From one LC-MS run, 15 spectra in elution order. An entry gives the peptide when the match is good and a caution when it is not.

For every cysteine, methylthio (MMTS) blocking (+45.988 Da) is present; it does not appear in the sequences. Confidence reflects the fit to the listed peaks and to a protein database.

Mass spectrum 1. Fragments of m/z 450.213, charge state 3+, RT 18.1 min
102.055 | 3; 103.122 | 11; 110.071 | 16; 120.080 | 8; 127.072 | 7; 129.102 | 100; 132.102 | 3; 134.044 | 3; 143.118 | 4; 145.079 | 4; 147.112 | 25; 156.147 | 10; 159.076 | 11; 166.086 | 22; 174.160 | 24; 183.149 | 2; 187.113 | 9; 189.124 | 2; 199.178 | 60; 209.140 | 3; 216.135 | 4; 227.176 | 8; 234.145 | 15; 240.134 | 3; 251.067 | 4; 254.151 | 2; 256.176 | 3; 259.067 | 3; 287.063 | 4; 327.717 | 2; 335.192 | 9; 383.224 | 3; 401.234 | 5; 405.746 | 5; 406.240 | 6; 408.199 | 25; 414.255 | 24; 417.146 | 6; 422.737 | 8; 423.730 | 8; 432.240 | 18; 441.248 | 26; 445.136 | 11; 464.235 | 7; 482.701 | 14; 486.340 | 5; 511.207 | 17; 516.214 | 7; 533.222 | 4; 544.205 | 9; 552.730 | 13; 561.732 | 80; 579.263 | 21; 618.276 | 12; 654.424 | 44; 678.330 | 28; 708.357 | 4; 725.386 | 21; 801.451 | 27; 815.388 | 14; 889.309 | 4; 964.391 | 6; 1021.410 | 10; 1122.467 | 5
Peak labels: 147.112: y1 +K, 234.145: y2 +S, 335.192: y3 +T, 464.235: y4 +E, 579.263: y5 +D, 678.330: y6 +V, 815.388: y7 +H, 408.199: y7 2+, 964.391: y8 +C, 482.701: y8 2+, 1021.410: y9 +G, 511.207: y9 2+, 1122.467: y10 +T, 561.732: y10 2+, 618.276: y11 2+ +I, 227.176: b2 +LI, 129.102: y1-H2O, 216.135: y2-H2O, 552.730: y10-H2O 2+, 199.178: a2, 159.076: int TG, 259.067: int CH-CO, 287.063: int CH, 445.136: int TGCH, 102.055: imm. E, 110.071: imm. H
Best hit: LITGCHVDETSK (0.99)
Monoisotopic mass: 1347.6163 Da
Matched intensity: 59%
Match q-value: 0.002
Precursor neutral mass: 1347.617 Da
Order not shown by the fragments: none

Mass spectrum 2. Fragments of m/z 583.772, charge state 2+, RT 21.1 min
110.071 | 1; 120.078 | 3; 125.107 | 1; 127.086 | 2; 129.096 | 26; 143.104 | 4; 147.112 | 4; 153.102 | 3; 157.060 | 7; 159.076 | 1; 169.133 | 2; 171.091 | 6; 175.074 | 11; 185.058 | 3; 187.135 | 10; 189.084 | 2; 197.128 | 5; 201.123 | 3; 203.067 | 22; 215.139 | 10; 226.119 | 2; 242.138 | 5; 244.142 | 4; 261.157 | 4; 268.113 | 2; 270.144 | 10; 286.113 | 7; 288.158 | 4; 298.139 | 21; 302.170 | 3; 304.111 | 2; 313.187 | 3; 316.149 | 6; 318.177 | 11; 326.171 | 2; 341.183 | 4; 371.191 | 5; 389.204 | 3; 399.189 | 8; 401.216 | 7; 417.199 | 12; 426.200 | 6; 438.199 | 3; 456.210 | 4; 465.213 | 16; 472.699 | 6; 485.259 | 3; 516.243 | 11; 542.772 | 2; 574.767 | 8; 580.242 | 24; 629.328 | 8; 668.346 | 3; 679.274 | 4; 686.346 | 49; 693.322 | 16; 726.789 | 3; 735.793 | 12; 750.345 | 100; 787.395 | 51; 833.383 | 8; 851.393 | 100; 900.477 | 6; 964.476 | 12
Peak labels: 147.112: y1 +K, 261.157: y3 +GG, 318.177: y4 +G, 465.213: y5 +M(ox), 580.242: y6 +D, 693.322: y7 +L, 750.345: y8 +G, 851.393: y9 +T, 426.200: y9 2+, 964.476: y10 +L, 203.067: b2 +N(deam)S, 316.149: b3 +L, 417.199: b4 +T, 401.216: y5-CH4SO, 516.243: y6-CH4SO, 629.328: y7-CH4SO, 686.346: y8-CH4SO, 787.395: y9-CH4SO, 833.383: y9-H2O, 900.477: y10-CH4SO, 185.058: b2-H2O, 298.139: b3-H2O, 399.189: b4-H2O, 456.210: b5-H2O, 175.074: a2, 288.158: a3, 389.204: a4, 574.767: precursor-H2O 2+, 159.076: int TG, 197.128: int LT-H2O, 201.123: int SL, 215.139: int LT, 302.170: int SLT
Best hit: N(deam)SLTGLDM(ox)GGGK (0.99)
Monoisotopic mass: 1165.5285 Da
Matched intensity: 79%
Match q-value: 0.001
Precursor neutral mass: 1165.529 Da
Order not shown by the fragments: N1-S2

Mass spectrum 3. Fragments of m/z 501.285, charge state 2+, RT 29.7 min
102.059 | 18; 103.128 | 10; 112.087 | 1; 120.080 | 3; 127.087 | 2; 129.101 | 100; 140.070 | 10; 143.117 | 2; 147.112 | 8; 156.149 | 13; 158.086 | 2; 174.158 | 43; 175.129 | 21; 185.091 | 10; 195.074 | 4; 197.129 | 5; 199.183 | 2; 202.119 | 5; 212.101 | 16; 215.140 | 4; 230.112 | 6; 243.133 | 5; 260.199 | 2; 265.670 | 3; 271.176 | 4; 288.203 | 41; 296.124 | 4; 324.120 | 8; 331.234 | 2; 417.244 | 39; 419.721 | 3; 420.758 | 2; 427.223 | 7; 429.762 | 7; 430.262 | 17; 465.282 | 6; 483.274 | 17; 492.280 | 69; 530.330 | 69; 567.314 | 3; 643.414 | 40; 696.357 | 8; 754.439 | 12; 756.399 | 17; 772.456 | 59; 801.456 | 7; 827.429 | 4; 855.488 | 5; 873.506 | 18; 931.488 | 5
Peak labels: 288.203: y2 +LR, 417.244: y3 +E, 530.330: y4 +I, 265.670: y4 2+, 643.414: y5 +I, 772.456: y6 +E, 873.506: y7 +T, 230.112: b2 +QT, 271.176: y2-NH3, 754.439: y6-H2O, 855.488: y7-H2O, 212.101: b2-H2O, 567.314: b5-H2O, 696.357: b6-H2O, 202.119: a2, 492.280: precursor-H2O 2+, 215.140: int EI-CO, 243.133: int EI, 112.087: imm. R-NH3
Best hit: QTEIIELR (0.99)
Monoisotopic mass: 1000.5553 Da
Matched intensity: 53%
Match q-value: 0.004
Precursor neutral mass: 1000.555 Da
Order not shown by the fragments: L7-R8

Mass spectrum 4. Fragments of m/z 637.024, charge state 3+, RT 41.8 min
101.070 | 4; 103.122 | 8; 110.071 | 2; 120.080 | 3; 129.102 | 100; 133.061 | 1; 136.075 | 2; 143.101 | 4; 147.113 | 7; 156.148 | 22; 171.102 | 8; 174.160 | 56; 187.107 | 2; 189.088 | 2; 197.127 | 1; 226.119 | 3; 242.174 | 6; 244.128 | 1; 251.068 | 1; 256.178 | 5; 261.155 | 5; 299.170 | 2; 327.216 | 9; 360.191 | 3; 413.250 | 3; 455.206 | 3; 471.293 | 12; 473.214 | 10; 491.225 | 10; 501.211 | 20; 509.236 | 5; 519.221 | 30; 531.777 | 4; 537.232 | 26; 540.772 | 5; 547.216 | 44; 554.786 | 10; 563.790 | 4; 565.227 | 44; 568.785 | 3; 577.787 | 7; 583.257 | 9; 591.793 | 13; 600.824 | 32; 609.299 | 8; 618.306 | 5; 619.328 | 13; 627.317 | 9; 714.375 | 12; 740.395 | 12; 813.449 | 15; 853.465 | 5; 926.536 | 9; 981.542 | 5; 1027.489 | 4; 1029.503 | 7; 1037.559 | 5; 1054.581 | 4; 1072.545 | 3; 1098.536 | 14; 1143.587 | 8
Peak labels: 147.113: y1 +K, 261.155: y3 +GG, 471.293: y5 +PL, 714.375: y7 +NE, 813.449: y8 +V, 926.536: y9 +I, 1054.581: y10 +Q, 740.395: b8, 853.465: b9 +I, 981.542: b10 +Q, 129.102: y1-H2O, 187.107: y2-NH3, 244.128: y3-NH3, 1037.559: y10-NH3, 101.070: imm. Q
Best hit: GDKSPVVGIQIVNEPLGGK selected as M+2 (0.90)
Monoisotopic mass: 1906.0524 Da
Matched intensity: 29%
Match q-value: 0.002
Precursor neutral mass: 1908.050 Da (M+2 peak)
Order not shown by the fragments: G1-G8, N13-E14, P15-L16

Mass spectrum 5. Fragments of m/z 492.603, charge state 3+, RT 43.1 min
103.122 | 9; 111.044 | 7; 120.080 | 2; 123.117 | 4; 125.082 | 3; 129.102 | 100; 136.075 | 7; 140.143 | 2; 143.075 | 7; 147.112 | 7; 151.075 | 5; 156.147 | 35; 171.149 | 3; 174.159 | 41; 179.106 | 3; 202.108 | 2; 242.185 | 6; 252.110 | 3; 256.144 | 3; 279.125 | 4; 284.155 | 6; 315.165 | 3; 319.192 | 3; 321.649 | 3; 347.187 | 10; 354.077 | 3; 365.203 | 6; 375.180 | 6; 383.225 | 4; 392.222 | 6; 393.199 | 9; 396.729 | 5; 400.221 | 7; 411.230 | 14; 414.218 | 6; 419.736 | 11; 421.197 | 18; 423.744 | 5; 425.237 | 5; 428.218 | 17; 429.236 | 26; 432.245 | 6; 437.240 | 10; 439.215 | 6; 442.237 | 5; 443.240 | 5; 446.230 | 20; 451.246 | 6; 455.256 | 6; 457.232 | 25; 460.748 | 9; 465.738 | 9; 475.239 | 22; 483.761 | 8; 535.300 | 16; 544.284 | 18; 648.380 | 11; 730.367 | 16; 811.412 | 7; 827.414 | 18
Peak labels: 544.284: y5, 730.367: y6 +W, 827.414: y7 +P, 414.218: y7 2+, 252.110: b2 +HN, 535.300: b5 +IGL, 648.380: b6 +L, 347.187: b3-H2O
Best hit: HNIGLLPWSPNAR selected as M+1 (0.70)
Precursor neutral mass: 1474.787 Da (M+1 peak)

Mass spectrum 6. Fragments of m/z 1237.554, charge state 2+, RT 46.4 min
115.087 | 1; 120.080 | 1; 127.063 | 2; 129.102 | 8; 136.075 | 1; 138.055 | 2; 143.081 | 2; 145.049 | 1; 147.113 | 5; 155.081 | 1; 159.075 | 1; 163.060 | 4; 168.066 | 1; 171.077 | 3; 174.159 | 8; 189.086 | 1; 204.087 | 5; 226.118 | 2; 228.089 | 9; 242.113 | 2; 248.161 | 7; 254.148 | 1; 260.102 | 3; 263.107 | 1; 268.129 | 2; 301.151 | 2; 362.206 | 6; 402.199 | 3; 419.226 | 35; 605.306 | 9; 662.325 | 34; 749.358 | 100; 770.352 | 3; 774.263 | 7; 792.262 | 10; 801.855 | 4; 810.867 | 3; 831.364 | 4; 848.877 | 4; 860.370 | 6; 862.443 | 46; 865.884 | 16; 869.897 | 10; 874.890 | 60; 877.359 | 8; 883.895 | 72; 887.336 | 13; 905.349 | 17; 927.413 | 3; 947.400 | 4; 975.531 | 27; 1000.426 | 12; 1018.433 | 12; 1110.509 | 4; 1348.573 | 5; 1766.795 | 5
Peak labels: 147.113: y1 +K, 248.161: y2 +T, 362.206: y3 +N, 419.226: y4 +G, 605.306: y5 +W, 662.325: y6 +G, 749.358: y7 +S, 862.443: y8 +I, 975.531: y9 +L, 129.102: y1-H2O, 402.199: y4-NH3, 159.075: int AS, 171.077: int TS-H2O, 189.086: int TS
Best hit: SISLPTSCASAGTQCLISGWGNTK (0.90)
Monoisotopic mass: 2473.1110 Da
Matched intensity: 46%
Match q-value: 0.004
Precursor neutral mass: 2473.093 Da
Order not shown by the fragments: S1-C15

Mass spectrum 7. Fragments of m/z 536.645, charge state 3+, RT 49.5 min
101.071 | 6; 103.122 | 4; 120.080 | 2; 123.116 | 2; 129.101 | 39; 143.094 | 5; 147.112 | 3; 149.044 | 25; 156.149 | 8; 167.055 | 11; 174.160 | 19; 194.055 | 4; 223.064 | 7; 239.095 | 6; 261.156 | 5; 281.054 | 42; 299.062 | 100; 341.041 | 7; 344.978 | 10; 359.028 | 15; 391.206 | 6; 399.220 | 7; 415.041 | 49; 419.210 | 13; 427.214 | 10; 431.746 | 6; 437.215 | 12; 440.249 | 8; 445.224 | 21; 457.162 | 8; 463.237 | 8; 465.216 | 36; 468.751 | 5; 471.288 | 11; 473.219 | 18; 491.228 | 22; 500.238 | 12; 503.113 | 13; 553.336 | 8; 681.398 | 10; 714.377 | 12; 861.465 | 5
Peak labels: 147.112: y1 +K, 261.156: y3 +GG, 471.288: y5 +PL, 714.377: y7 +NE, 440.249: b5, 553.336: b6 +I, 681.398: b7 +Q, 129.101: y1-H2O, 101.071: imm. Q
Best hit: SPVVGIQIVNEPLGGK selected as M+1 (0.80)
Precursor neutral mass: 1606.913 Da (M+1 peak)

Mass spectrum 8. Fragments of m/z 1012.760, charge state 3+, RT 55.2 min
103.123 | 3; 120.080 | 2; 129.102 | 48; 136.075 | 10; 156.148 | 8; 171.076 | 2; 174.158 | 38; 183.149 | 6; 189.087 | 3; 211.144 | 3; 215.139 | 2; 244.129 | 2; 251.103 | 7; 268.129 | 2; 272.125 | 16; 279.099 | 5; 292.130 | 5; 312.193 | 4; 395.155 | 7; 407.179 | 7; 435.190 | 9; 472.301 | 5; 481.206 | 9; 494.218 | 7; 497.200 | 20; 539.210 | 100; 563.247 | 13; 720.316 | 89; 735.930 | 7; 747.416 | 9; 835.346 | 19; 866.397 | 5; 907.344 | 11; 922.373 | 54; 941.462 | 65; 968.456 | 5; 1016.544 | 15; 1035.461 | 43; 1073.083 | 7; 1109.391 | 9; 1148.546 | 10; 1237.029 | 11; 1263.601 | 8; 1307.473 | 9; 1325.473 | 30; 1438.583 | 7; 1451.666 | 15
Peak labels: 395.155: y3 +CAR, 494.218: y4 +V, 720.316: y6 +PE, 835.346: y7 +D, 922.373: y8 +S, 1035.461: y9 +L, 1148.546: y10 +I, 1237.029: y24 2+, 272.125: b3 +GVD, 435.190: b4 +Y, 563.247: b5 +Q, 129.102: a2, 244.129: a3, 251.103: int DY-CO, 279.099: int DY, 292.130: int YQ, 136.075: imm. Y
Best hit: GVDYQPGGSSGYDADSDTDILSDPEVCAR selected as M+1 (0.90)
Monoisotopic mass: 3034.2444 Da
Matched intensity: 46%
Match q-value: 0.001
Precursor neutral mass: 3035.258 Da (M+1 peak)
Order not shown by the fragments: G1-D3, P6-D19, P24-E25, C27-R29

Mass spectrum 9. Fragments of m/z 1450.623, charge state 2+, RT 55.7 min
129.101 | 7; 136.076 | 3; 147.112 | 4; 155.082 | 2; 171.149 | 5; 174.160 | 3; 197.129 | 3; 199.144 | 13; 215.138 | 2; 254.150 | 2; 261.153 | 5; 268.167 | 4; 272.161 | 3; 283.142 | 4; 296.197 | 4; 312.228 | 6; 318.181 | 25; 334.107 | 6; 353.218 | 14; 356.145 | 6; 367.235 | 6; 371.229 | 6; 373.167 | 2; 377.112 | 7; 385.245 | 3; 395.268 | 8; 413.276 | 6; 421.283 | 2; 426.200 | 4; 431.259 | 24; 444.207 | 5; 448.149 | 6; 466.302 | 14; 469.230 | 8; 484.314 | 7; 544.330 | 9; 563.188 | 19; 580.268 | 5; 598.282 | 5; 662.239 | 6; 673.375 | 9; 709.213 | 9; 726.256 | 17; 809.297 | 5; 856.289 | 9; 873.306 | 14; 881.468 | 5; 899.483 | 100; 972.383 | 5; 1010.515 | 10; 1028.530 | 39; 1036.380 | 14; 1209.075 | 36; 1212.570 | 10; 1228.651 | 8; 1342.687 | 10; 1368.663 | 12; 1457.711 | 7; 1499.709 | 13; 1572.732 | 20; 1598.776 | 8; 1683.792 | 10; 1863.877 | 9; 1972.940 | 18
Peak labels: 147.112: y1 +K, 261.153: y2 +N, 318.181: y3 +G, 431.259: y4 +I, 673.375: y6 +EI, 899.483: y8 +PE, 1028.530: y9 +E, 1228.651: y11 +TV, 1342.687: y12 +N, 1457.711: y13 +D, 1572.732: y14 +N(deam), 1863.877: y16 +YQ, 334.107: b3 +DAM(ox), 448.149: b4 +N, 563.188: b5 +D, 873.306: b7 +YF, 1036.380: b8 +Y, 129.101: y1-H2O, 881.468: y8-H2O, 1010.515: y9-H2O, 1683.792: y15-NH3, 662.239: b6-CH4SO, 709.213: b6-NH3, 856.289: b7-NH3, 356.145: int EPE, 377.112: int M(ox)ND, 444.207: int NTVE, 469.230: int PEEI, 136.076: imm. Y
Best hit: DAM(ox)NDYFYYQN(deam)DNTVEPEEIIGNK selected as M+1 (0.90)
Monoisotopic mass: 2898.2178 Da
Matched intensity: 60%
Precursor neutral mass: 2899.231 Da (M+1 peak)
Order not shown by the fragments: D1-M3, Y6-F7, Y9-Q10, T14-V15, P17-E18, E19-I20

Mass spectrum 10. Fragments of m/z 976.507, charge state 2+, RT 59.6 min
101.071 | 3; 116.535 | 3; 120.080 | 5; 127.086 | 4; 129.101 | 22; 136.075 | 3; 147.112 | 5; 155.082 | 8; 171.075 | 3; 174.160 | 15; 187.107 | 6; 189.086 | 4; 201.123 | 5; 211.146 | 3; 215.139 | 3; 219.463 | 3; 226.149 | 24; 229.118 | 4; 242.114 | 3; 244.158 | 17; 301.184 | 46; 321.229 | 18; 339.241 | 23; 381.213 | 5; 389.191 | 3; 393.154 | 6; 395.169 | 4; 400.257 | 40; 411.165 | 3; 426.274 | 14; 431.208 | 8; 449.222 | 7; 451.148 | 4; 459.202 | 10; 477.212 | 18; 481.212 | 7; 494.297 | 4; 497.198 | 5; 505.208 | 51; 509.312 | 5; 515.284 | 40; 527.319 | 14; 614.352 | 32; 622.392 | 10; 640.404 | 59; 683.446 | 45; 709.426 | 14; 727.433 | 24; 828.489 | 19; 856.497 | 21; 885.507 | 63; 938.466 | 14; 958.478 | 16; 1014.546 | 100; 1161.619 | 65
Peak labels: 147.112: y1 +K, 301.184: y3 +GP, 400.257: y4 +V, 515.284: y5 +D, 614.352: y6 +V, 727.433: y7 +I, 828.489: y8 +T, 885.507: y9 +G, 1014.546: y10 +E, 1161.619: y11 +F, 339.241: b3 +KPL, 426.274: b4 +S, 527.319: b5 +T, 640.404: b6 +I, 129.101: y1-H2O, 709.426: y7-H2O, 321.229: b3-H2O, 509.312: b5-H2O, 622.392: b6-H2O, 127.086: int GP-CO, 155.082: int GP, 171.075: int ST-H2O, 189.086: int ST, 201.123: int LS, 211.146: int PL, 215.139: int TI, 120.080: imm. F
Best hit: KPLSTICFEGTIVDVGPK selected as M+2 (0.99)
Monoisotopic mass: 1949.0002 Da
Matched intensity: 68%
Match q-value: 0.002
Precursor neutral mass: 1950.999 Da (M+2 peak)
Order not shown by the fragments: K1-L3, G16-P17

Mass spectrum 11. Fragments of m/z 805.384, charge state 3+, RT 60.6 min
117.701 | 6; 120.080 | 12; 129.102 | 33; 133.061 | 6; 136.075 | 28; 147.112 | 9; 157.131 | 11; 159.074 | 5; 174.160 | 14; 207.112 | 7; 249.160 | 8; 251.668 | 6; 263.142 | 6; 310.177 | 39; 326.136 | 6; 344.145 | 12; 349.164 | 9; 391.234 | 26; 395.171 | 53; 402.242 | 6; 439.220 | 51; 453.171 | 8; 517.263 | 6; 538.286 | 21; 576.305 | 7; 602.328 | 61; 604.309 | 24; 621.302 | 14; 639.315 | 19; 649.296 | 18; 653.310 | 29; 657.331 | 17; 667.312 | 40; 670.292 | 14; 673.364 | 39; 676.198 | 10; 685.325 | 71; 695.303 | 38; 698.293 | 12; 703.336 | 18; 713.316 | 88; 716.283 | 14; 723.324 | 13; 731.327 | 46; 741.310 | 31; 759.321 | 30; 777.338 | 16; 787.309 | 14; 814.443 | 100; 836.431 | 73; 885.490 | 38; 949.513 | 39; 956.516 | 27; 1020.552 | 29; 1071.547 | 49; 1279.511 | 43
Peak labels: 147.112: y1 +K, 391.234: y3 +PF, 602.328: y5 +PN, 673.364: y6 +A, 836.431: y7 +Y, 949.513: y8 +I, 1020.552: y9 +A, 263.142: b2 +YV, 604.309: b5 +NNL, 1279.511: b11, 129.102: y1-H2O, 344.145: int DDI, 120.080: imm. F, 136.075: imm. Y
Best hit: YVNNLSQDDDDIAIYAPNPFK selected as M+2 (0.98)
Monoisotopic mass: 2411.1281 Da
Matched intensity: 30%
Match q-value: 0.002
Precursor neutral mass: 2413.130 Da (M+2 peak)
Order not shown by the fragments: Y1-V2, N3-L5, S6-D11, P17-N18, P19-F20

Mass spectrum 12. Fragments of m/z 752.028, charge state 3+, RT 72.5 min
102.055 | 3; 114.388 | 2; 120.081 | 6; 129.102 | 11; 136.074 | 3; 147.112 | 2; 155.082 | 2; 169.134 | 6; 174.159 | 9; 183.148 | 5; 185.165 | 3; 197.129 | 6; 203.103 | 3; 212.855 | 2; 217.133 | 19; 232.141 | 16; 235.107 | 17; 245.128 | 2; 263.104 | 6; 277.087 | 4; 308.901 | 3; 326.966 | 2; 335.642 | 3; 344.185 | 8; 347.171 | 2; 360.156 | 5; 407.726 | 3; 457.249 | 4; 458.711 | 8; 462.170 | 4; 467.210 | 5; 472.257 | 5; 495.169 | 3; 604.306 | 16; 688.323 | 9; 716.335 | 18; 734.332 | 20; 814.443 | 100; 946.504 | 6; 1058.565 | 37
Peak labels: 232.141: y2 +GR, 347.171: y3 +D, 604.306: y6 +SVA, 814.443: y8 +PI, 407.726: y8 2+, 1058.565: y10 +PF, 263.104: b2 +DF, 360.156: b3 +P, 472.257: y9-H2O 2+, 716.335: b6-H2O, 235.107: a2, 169.134: int PV-CO, 197.129: int PV, 217.133: int FP-CO, 245.128: int FP, 277.087: int EM(ox), 462.170: int NAEM(ox), 102.055: imm. E, 120.081: imm. F
Best hit: DFPVFQNAEM(ox)PFPISVADGR selected as M+1 (0.90)
Monoisotopic mass: 2252.0572 Da
Matched intensity: 71%
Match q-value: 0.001
Precursor neutral mass: 2253.062 Da (M+1 peak)
Order not shown by the fragments: D1-F2, V4-M10, P11-F12, P13-I14, S15-A17, G19-R20

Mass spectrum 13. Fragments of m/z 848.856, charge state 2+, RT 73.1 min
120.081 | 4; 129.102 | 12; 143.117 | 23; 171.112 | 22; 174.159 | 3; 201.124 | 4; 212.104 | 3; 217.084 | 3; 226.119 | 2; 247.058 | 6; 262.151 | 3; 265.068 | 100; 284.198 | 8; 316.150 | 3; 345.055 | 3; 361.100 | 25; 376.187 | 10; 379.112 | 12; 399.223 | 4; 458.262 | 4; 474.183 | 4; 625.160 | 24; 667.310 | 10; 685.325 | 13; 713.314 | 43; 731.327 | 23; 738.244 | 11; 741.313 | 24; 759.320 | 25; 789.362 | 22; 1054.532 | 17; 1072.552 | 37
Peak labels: 265.068: y2 +PC, 379.112: y3 +N, 625.160: y5 +PC, 738.244: y6 +L, 171.112: b2 +GL, 284.198: b3 +L, 1072.552: b10, 247.058: y2-H2O, 361.100: y3-H2O, 1054.532: b10-H2O, 143.117: a2, 212.104: int NP, 217.084: int ES, 474.183: int LPCN
Best hit: GLLESEDSKLPCNPC (0.90)
Monoisotopic mass: 1695.6976 Da
Matched intensity: 58%
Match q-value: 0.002
Precursor neutral mass: 1695.697 Da
Order not shown by the fragments: G1-L2, E4-K9, P11-C12, P14-C15

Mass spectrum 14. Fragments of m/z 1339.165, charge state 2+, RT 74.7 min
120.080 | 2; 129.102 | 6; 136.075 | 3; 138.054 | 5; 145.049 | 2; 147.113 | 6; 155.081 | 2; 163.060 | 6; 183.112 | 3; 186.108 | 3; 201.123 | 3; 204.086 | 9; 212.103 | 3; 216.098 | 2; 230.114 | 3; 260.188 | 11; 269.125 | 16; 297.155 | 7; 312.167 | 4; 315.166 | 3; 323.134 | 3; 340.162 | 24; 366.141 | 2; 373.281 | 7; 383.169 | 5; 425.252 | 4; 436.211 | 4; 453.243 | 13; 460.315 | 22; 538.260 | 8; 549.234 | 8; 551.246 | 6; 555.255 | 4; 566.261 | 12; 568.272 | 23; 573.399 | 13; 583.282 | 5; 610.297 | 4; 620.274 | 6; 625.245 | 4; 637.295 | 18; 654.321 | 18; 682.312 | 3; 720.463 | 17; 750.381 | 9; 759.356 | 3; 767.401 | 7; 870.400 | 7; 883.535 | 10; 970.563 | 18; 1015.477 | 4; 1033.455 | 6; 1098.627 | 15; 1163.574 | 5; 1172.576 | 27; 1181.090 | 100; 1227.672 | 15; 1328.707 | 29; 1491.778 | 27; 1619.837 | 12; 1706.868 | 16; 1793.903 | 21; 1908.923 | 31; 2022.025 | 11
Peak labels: 147.113: y1 +K, 373.281: y3 +LL, 460.315: y4 +S, 573.399: y5 +L, 720.463: y6 +F, 883.535: y7 +Y, 970.563: y8 +S, 1098.627: y9 +Q, 1227.672: y10 +E, 1328.707: y11 +T, 1491.778: y12 +Y, 1619.837: y13 +Q, 1706.868: y14 +S, 1793.903: y15 +S, 1908.923: y16 +D, 2022.025: y17 +I, 1181.090: y21 2+, 201.123: b2 +VT, 315.166: b3 +N, 583.282: b6 +PGN, 654.321: b7 +A, 767.401: b8 +I, 129.102: y1-H2O, 1172.576: y21-NH3 2+, 183.112: b2-H2O, 297.155: b3-H2O, 566.261: b6-NH3, 637.295: b7-NH3, 750.381: b8-NH3, 155.081: int PG, 212.103: int NP, 216.098: int TN, 269.125: int NPG, 340.162: int PGNA, 383.169: int NPGN, 453.243: int PGNAI, 568.272: int PGNAID, 120.080: imm. F, 136.075: imm. Y
Best hit: VTNPGNAIDSSQYTEQSYFLSLLK selected as M+2 (0.99)
Monoisotopic mass: 2674.3126 Da
Matched intensity: 82%
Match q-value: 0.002
Precursor neutral mass: 2676.315 Da (M+2 peak)
Order not shown by the fragments: V1-T2, P4-N6

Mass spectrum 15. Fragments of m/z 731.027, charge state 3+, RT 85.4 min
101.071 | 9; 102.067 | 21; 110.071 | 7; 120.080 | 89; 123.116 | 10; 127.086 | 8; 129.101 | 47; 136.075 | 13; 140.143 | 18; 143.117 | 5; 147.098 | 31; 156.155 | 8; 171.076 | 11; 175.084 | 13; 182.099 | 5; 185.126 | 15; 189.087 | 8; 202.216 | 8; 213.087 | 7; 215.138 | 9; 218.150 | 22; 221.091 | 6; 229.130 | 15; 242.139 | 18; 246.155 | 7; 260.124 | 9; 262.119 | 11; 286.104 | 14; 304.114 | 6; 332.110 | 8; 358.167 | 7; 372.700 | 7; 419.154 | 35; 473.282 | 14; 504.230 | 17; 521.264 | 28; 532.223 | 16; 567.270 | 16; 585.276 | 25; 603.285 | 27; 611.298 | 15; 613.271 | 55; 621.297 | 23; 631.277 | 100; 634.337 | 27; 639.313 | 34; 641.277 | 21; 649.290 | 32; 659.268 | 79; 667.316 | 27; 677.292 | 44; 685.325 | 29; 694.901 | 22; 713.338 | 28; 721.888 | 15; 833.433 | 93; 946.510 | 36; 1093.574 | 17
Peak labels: 218.150: y2 +AK, 521.264: y5 +TSD, 634.337: y6 +L, 833.433: y8 +AQ, 946.510: y9 +L, 1093.574: y10 +F, 304.114: b3 +SSE, 532.223: b5 +DI, 129.101: y1-H2O, 504.230: y5-NH3, 372.700: y7-H2O 2+, 286.104: b3-H2O, 332.110: int SED, 101.071: imm. Q, 120.080: imm. F
Best hit: SSEDITTTFNFLAQLTSDAK selected as M+2 (0.90)
Monoisotopic mass: 2188.0536 Da
Matched intensity: 32%
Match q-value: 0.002
Precursor neutral mass: 2190.059 Da (M+2 peak)
Order not shown by the fragments: S1-E3, D4-I5, T6-N10, A13-Q14, T16-D18, A19-K20

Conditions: The sample was taken from Saccharomyces cerevisiae. The study compares the probiotic properties of two Saccharomyces cerevisiae strains with a commercial probiotic yeast (S. boulardii) and characterises their extracellular vesicles. The vesicles were isolated by multistep filtration and their protein cargo was profiled by LC-MS/MS to find extracellular vesicle marker proteins. Digestion of the proteins employed trypsin. Spectra from Q Exactive.